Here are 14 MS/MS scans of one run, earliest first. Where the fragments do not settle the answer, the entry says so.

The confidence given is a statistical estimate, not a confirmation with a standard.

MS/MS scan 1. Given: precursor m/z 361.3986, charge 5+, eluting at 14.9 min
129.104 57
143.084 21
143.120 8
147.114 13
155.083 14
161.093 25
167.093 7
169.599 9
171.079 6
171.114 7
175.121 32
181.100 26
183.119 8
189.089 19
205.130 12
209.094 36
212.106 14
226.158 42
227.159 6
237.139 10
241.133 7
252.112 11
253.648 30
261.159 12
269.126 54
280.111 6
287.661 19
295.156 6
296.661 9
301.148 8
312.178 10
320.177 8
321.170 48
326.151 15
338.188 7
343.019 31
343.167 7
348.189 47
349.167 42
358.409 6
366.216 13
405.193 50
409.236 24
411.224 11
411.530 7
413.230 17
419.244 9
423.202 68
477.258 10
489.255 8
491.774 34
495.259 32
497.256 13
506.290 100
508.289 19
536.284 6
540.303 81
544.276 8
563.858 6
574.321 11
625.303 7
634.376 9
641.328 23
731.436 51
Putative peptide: PGGGPGLSTPGGHPKPPHR
Reliability: 0.99
Ions assigned:
143.120: internal GL-CO
155.083: b2
161.093: internal ST-CO
171.079: internal ST-H2O
171.114: internal GL
175.121: y1
189.089: internal ST
212.106: b3
226.158: internal PK
241.133: a4
252.112: internal GGH
253.648: y4^2
269.126: b4
295.156: y2-NH3
312.178: y2
343.167: internal STPG
349.167: internal PGGH
366.216: y6^2
405.193: b6-H2O
409.236: y3
423.202: b6
489.255: y4-NH3
491.774: y9^2
506.290: y4
508.289: a7
536.284: b7
540.303: y10^2
634.376: y5
731.436: y6

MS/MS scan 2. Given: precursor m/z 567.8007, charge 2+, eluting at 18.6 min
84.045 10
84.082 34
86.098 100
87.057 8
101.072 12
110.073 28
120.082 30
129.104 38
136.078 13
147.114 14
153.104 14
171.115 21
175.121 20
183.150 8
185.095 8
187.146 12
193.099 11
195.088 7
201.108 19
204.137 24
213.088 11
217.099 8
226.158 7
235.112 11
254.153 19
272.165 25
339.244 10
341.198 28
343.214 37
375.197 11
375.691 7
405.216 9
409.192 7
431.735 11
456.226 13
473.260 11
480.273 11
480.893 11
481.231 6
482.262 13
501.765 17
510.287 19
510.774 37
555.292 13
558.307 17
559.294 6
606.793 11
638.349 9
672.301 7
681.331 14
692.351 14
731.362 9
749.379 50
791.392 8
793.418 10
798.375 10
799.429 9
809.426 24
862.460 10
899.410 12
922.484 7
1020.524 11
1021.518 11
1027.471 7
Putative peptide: DPIKEDVYR
Reliability: 0.75
Other possibilities: other [0.25]
Ions assigned:
84.045: imm. E-H2O
84.082: imm. K-NH3
86.098: imm. L/I
136.078: imm. Y
175.121: y1
185.095: a2
213.088: b2
339.244: internal PIK
405.216: y6^2
501.765: y8-NH3^2
510.287: y8^2
559.294: prec-NH3^2
681.331: y5
809.426: y6

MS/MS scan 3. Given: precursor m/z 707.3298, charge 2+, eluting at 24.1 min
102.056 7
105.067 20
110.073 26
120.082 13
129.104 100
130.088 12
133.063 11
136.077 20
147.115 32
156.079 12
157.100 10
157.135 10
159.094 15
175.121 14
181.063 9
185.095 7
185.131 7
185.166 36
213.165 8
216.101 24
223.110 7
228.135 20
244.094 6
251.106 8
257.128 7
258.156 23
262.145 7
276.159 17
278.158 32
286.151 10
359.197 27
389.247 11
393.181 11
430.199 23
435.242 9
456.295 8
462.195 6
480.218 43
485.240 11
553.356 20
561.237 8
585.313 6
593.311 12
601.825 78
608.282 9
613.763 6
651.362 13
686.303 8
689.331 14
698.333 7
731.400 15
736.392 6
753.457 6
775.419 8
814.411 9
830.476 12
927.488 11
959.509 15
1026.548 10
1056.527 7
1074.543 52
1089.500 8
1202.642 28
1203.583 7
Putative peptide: not identified

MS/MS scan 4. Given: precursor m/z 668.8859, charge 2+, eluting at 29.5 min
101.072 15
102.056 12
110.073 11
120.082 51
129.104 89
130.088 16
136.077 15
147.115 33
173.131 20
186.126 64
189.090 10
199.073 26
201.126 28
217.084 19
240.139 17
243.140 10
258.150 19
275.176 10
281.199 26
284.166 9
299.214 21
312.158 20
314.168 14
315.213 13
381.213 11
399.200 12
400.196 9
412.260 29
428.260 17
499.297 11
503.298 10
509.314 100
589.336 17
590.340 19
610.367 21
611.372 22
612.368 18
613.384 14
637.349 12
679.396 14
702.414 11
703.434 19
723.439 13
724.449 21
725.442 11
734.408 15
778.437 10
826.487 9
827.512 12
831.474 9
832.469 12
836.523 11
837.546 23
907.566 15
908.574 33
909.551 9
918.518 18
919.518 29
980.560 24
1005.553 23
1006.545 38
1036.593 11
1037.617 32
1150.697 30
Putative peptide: VTGVTTVGVAYAAK
Reliability: 0.80
Other possibilities: other [0.20]
Ions assigned:
129.104: y1-H2O
130.088: y1-NH3
136.077: imm. Y
147.115: y1
173.131: a2
201.126: b2
240.139: b3-H2O
258.150: b3
381.213: y8-NH3^2
679.396: y7
980.560: y10

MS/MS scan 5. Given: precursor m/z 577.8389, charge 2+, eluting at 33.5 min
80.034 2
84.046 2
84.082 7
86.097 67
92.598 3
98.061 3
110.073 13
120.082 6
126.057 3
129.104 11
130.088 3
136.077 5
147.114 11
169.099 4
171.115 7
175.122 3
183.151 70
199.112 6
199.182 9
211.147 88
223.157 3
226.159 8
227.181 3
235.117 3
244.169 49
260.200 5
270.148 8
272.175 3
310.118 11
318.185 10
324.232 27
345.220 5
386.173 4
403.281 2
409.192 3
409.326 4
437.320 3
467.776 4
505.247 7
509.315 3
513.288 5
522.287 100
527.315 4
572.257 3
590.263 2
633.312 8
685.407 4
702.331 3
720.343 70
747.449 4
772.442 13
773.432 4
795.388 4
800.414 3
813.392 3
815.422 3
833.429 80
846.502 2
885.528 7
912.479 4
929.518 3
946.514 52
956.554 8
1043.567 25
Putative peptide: TPALSSNVLPR
Reliability: 0.75
Other possibilities: other [0.25]
Ions assigned:
86.097: imm. L/I
171.115: a2
175.122: y1
199.112: b2
270.148: b3
272.175: y2
527.315: y10^2
685.407: y6
772.442: y7
885.528: y8
956.554: y9

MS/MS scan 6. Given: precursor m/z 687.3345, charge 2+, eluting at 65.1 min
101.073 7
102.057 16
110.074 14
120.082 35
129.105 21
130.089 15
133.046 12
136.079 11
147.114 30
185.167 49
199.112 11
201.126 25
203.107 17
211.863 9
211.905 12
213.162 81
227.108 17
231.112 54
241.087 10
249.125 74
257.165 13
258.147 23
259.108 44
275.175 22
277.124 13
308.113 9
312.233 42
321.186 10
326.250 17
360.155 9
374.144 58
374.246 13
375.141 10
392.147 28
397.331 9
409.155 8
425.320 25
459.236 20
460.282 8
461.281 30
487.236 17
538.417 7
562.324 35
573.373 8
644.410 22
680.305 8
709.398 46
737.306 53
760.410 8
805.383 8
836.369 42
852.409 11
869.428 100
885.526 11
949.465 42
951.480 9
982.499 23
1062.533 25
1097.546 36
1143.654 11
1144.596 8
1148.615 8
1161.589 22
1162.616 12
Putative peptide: EFDIC[Carbamidomethyl]FTSVQK
Reliability: 0.99
Ions assigned:
101.073: imm. Q
102.057: a1
120.082: imm. F
129.105: y1-H2O
130.089: y1-NH3
133.046: imm. C(cam)
147.114: y1
249.125: a2
257.165: y2-H2O
258.147: y2-NH3
259.108: b2-H2O
275.175: y2
277.124: b2
374.144: b3-H2O
374.246: y3
392.147: b3
461.281: y4
562.324: y5
709.398: y6
852.409: y7-NH3
869.428: y7
982.499: y8
1097.546: y9

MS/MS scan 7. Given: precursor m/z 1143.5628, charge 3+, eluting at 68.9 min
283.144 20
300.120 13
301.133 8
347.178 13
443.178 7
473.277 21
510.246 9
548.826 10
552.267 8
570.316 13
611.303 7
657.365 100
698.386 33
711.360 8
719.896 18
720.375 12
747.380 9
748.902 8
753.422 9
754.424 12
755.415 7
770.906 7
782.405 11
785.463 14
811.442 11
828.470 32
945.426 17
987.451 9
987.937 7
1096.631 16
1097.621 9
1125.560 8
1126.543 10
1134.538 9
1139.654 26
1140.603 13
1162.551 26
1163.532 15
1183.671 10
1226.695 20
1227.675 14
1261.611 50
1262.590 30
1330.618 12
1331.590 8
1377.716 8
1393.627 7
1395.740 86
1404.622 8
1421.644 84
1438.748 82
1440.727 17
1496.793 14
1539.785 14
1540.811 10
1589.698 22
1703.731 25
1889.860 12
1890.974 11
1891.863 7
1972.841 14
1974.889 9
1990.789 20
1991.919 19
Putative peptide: AFQYVETHGEVC[Carbamidomethyl]PANWTPDSPTIK[Carbamyl]PSPAASK
Reliability: 0.40
Other possibilities: other [0.60]
Ions assigned:
283.144: internal PAN
300.120: internal PDS
347.178: b3
443.178: internal C[Carbamidomethyl]PAN
473.277: y5
510.246: b4
570.316: y11^2
657.365: y7
711.360: y14-NH3^2
719.896: y14^2
811.442: y8-NH3
828.470: y8
945.426: b16^2
987.451: b17-NH3^2
1125.560: y21-NH3^2
1134.538: a10
1139.654: y11
1162.551: b10
1226.695: y12
1261.611: b11
1393.627: a12
1404.622: b12-NH3
1421.644: b12
1438.748: y14
1539.785: y15
1589.698: b14
1703.731: b15
1889.860: b16
1972.841: b17-H2O

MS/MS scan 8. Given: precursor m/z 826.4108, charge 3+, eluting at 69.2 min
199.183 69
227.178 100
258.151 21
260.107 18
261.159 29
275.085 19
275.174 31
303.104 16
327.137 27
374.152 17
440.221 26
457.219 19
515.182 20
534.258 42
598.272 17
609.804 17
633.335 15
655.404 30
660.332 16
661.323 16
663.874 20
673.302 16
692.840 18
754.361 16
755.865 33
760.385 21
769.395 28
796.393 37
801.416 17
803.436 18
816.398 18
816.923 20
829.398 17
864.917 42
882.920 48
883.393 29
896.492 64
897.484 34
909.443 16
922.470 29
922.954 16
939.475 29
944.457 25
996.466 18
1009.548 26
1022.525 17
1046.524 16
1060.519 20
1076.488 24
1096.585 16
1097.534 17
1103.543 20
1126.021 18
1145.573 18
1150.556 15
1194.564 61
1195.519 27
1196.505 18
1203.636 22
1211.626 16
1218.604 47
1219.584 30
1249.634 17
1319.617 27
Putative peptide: LLVC[Carbamidomethyl]NIDGC[Carbamidomethyl]LTN[Deamidated]GHIYVSGDQK
Reliability: 0.90
Ions assigned:
199.183: a2
227.178: b2
258.151: y2-NH3
275.174: y2
374.152: internal VC[Carbamidomethyl]N
534.258: y5
609.804: y11^2
633.335: y6
796.393: y7
922.954: b16^2
996.466: y18^2
1046.524: y9
1076.488: y19^2
1126.021: y20^2

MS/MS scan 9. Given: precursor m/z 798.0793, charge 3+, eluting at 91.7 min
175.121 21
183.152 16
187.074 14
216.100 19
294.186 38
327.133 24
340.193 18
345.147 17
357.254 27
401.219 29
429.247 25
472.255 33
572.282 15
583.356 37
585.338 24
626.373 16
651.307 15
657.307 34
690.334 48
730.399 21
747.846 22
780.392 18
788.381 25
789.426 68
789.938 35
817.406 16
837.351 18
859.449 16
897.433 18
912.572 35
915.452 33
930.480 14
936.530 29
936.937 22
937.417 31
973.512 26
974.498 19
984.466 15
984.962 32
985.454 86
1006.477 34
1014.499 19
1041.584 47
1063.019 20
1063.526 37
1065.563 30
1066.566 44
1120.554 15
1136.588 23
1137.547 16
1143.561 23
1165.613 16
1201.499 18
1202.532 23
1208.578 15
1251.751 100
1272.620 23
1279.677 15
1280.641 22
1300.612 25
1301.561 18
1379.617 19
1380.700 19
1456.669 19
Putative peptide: N[Deamidated]ALKQETEVELYNEFPEPIK
Reliability: 0.90
Ions assigned:
187.074: b2
357.254: y3
572.282: b10^2
583.356: y5
730.399: y6
859.449: y7
897.433: b8-H2O
915.452: b8
973.512: y8
1014.499: b9
1136.588: y9
1143.561: b10

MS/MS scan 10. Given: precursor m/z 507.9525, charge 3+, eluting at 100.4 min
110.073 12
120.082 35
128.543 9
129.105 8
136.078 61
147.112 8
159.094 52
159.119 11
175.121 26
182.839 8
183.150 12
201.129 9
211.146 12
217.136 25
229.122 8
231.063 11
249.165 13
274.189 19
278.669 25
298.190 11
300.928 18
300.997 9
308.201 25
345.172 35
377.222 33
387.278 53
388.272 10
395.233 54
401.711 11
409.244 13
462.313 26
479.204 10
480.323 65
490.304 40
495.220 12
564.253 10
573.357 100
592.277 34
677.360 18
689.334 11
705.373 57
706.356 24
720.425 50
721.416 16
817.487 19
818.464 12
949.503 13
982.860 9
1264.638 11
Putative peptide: LPHEDLPFWLVR
Reliability: 0.99
Ions assigned:
110.073: imm. H
120.082: imm. F
159.094: imm. W
175.121: y1
183.150: a2
211.146: b2
229.122: internal DL
274.189: y2
278.669: y4-NH3^2
387.278: y3
401.711: b7^2
409.244: y6^2
573.357: y4
592.277: b5
689.334: internal PHEDLP
720.425: y5
817.487: y6

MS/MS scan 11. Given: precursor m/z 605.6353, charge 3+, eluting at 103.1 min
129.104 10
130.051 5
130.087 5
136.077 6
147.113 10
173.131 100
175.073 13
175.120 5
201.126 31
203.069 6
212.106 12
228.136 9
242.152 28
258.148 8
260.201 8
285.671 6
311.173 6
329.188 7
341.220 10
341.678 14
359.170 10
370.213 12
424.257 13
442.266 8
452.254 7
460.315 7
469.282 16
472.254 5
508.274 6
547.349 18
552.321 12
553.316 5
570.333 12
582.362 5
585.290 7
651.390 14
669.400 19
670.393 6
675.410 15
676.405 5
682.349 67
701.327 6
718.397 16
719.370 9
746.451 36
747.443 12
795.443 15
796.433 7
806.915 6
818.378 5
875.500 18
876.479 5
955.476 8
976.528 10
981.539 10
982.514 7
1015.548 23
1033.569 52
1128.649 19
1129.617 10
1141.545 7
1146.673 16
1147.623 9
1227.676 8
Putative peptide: DSPNFLC[Carbamidomethyl]SVLPSHWR
Reliability: 0.90
Ions assigned:
175.073: a2
175.120: y1
203.069: b2
341.678: y5^2
585.290: y4
682.349: y5
795.443: y6
806.915: y13^2
876.479: y7-H2O
981.539: y8

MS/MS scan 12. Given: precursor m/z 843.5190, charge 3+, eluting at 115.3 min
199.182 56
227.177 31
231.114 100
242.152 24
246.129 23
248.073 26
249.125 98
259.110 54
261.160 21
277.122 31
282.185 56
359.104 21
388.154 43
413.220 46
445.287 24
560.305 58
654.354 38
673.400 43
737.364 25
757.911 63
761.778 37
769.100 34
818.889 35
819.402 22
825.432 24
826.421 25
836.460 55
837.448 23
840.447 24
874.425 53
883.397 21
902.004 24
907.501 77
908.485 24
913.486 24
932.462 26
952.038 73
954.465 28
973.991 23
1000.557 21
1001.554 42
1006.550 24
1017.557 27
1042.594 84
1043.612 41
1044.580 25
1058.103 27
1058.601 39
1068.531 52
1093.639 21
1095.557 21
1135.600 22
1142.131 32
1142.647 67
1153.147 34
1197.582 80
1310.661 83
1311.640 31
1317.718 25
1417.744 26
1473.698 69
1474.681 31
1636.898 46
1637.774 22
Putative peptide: LKLGAIFLEGVTVKGVTQVTTQPK as its M+1 isotope
Reliability: 0.30
Other possibilities: other [0.70]
Ions assigned:
673.400: y6
836.460: y16^2
1001.554: y9
1058.601: y10
1142.647: b22^2

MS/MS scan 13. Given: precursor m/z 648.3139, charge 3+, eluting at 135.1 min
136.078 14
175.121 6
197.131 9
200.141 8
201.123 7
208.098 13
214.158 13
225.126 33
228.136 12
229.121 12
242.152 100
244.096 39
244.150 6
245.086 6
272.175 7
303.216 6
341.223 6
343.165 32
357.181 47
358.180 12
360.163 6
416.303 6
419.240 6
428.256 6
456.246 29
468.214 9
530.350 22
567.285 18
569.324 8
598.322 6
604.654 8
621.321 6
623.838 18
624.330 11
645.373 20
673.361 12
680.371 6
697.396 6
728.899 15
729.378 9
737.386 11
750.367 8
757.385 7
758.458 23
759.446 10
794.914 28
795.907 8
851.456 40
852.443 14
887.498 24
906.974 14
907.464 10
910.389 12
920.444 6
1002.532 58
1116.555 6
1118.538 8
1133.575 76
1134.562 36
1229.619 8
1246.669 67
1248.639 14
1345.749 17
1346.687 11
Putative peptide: HIPFDFYLC[Carbamidomethyl]EMAFPR
Reliability: 0.75
Other possibilities: other [0.25]
Ions assigned:
136.078: imm. Y
175.121: y1
272.175: y2
419.240: y3
621.321: y5
729.378: a6
750.367: y6
757.385: b6
910.389: y7
920.444: b7

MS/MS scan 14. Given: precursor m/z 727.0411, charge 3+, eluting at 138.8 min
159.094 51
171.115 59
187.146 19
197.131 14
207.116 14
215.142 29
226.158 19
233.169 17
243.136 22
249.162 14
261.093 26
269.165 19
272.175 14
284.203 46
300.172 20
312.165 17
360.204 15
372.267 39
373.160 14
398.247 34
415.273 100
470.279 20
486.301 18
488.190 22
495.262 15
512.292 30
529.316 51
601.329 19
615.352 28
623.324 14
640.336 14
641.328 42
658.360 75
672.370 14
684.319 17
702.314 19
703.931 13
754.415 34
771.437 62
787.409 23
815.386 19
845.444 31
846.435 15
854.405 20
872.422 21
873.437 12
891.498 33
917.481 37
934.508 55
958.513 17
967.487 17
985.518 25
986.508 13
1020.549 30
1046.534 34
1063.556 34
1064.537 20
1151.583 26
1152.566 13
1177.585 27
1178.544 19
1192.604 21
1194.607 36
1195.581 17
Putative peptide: GIIWGEDTLMEYLENPK[Carbamyl]K
Reliability: 0.85
Other possibilities: GIIWGEDTLMEYLENPKK[Carbamyl] [0.05]
Too few site-determining ions to place the modification firmly.
Ions assigned, assuming the first:
159.094: imm. W
171.115: b2
187.146: internal TL-CO
197.131: internal TL-H2O
215.142: internal TL
243.136: internal LE
261.093: internal ME
269.165: internal PK[Carbamyl]
284.203: b3
300.172: internal IW
398.247: y3-NH3
415.273: y3
470.279: b4
512.292: y4-NH3
529.316: y4
640.336: y5-H2O
641.328: y5-NH3
658.360: y5
754.415: y6-NH3
771.437: y6
854.405: b8-H2O
872.422: b8
917.481: y7-NH3
934.508: y7
967.487: b9-H2O
985.518: b9
1046.534: y8-NH3
1063.556: y8
1177.585: y9-NH3
1194.607: y9

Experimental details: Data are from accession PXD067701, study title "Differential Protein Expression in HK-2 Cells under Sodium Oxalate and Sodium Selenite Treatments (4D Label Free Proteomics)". Sample: Homo sapiens. Recorded for this sample: strain: HK-2; material: cells; treatment: sodium oxalate. Proteins were proteolysed with trypsin. The fragmentation method was HCD, and the measurements were made on Q Exactive.